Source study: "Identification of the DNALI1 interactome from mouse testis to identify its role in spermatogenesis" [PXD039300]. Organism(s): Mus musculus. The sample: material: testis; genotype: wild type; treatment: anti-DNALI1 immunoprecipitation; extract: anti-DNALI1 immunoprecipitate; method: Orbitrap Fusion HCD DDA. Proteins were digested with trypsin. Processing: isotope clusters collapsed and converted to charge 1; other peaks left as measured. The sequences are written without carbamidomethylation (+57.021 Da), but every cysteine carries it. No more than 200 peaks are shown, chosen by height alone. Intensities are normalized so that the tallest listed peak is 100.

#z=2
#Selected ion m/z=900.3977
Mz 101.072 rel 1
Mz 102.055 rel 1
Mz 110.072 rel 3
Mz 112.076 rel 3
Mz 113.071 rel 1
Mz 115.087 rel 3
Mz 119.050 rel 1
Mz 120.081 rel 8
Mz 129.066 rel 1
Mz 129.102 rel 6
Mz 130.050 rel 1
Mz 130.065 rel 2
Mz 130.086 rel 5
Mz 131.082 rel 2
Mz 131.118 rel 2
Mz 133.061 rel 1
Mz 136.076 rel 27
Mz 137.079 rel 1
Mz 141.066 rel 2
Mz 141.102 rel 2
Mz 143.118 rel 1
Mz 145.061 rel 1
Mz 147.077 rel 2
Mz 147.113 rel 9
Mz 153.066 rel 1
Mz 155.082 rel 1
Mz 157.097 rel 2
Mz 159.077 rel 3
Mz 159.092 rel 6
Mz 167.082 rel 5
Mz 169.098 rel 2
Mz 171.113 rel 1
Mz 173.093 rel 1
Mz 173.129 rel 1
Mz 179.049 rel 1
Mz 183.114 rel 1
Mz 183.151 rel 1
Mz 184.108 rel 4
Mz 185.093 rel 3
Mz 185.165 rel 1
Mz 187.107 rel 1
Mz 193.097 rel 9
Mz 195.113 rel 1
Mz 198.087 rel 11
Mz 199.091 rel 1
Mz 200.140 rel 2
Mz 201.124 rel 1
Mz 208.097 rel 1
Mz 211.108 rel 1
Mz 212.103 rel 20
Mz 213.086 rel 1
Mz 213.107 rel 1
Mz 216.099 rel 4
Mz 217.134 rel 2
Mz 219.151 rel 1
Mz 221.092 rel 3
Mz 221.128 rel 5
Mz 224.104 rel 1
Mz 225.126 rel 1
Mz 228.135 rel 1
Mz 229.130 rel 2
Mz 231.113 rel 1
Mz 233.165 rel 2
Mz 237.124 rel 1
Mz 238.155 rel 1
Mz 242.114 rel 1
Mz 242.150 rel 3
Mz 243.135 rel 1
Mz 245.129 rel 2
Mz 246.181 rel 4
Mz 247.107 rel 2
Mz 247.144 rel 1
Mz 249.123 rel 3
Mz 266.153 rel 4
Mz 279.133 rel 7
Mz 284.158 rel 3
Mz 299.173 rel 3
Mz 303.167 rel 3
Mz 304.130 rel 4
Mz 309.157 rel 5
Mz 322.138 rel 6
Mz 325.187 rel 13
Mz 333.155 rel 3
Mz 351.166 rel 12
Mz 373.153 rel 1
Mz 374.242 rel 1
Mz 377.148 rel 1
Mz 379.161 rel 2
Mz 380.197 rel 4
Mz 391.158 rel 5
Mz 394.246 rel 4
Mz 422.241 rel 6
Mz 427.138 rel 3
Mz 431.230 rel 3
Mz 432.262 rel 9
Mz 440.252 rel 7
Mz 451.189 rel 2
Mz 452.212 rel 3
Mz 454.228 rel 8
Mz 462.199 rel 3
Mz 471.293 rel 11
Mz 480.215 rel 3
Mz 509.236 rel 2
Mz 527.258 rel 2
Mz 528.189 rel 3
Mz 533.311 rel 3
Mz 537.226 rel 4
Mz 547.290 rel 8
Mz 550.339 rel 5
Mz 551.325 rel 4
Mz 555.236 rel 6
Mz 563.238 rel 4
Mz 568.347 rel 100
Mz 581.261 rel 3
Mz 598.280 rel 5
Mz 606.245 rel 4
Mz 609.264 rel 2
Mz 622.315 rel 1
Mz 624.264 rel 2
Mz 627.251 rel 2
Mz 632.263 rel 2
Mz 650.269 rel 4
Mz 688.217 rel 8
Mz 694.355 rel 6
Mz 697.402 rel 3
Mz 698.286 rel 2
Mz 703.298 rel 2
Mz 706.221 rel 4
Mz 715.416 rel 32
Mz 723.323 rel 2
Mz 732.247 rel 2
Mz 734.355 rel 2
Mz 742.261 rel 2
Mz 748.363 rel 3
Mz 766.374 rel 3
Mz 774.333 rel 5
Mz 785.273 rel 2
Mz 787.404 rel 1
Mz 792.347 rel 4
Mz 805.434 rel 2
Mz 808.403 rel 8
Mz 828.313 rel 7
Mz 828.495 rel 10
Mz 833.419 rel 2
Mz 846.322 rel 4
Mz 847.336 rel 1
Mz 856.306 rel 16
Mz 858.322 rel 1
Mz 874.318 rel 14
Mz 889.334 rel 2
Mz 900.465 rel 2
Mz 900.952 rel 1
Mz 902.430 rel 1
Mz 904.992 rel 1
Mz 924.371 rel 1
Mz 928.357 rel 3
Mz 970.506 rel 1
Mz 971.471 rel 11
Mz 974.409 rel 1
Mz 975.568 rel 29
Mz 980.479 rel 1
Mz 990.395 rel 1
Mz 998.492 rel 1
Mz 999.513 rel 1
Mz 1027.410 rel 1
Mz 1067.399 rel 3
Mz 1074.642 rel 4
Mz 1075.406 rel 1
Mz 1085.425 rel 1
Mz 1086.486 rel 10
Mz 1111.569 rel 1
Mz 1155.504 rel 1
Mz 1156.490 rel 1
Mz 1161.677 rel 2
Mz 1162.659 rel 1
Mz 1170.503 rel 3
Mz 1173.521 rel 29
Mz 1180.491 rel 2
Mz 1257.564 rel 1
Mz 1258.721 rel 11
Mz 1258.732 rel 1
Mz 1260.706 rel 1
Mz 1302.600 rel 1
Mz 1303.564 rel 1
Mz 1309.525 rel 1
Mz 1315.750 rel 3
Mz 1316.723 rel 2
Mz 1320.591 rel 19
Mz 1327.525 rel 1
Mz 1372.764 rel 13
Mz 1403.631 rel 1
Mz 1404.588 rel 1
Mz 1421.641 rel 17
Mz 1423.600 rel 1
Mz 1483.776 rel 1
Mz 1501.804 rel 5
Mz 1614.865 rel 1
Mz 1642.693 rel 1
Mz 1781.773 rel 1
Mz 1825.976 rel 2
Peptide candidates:
- ASGYTFSDYYINWVN (high)
Explained intensity: 23%
Protein: IgA heavy chain variable region (K7THF9)
Residues: 16-30
Neutral mass: 1798.781 Da
Peptide ends: one end was not made by the enzyme
Order not shown by the fragments: A1-S2, Y10-V14
Ions assigned: 1173.52: y9, 136.08: imm. Y, 1320.59: y10, 1421.64: y11, 351.17: a4, 971.47: y7, 198.09: b3-H2O, 1086.49: y8, 808.40: y6, 120.08: imm. F, 159.09: imm. W, 322.14: internal GYT, 304.13: internal GYT-H2O, 216.10: b3, 159.08: b2, 462.20: b5-H2O, 480.22: b5, 452.21: a5, 141.07: b2-H2O, 131.08: a2, 609.26: b6-H2O, 379.16: b4, 1156.49: y9-NH3, 1303.56: y10-NH3, 137.08: imm. Y isotope, 1302.60: y10-H2O, 1155.50: y9-H2O, 1403.63: y11-H2O, 199.09: b3-H2O isotope, 133.06: y1